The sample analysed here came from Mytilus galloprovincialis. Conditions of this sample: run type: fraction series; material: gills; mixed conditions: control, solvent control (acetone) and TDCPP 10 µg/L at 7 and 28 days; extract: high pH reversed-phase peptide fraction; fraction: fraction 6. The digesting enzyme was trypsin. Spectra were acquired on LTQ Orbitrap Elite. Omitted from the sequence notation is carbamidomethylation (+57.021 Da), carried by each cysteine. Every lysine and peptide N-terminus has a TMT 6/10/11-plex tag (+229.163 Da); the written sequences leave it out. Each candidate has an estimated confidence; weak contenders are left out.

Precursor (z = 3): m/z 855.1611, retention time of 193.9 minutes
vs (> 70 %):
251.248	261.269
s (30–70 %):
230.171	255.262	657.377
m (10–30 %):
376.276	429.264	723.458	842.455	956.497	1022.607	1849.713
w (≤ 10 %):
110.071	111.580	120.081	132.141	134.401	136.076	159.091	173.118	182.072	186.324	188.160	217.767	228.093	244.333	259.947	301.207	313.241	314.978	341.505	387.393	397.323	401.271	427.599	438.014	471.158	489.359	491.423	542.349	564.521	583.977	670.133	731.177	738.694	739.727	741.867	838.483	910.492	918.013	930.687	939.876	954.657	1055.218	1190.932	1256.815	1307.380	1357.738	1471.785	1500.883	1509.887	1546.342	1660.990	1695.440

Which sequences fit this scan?
AQLDANNVKEAIDSFIK
ID confidence: high, 99%

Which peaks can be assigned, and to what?
m/z 230.171: whole tag
m/z 657.377: b4
m/z 723.458: y4
m/z 376.276: y1
m/z 1022.607: y7
m/z 429.264: b2
m/z 842.455: b6
m/z 956.497: b7
m/z 301.207: b1
m/z 489.359: y2
m/z 542.349: b3
m/z 838.483: y5
m/z 120.081: immonium F
m/z 401.271: a2

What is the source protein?
Clathrin heavy chain (MGAL_10B026917, A0A8B6GYC9), residues 1120 to 1136.

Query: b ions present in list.
b1, b2, b3, b4, b6 and b7.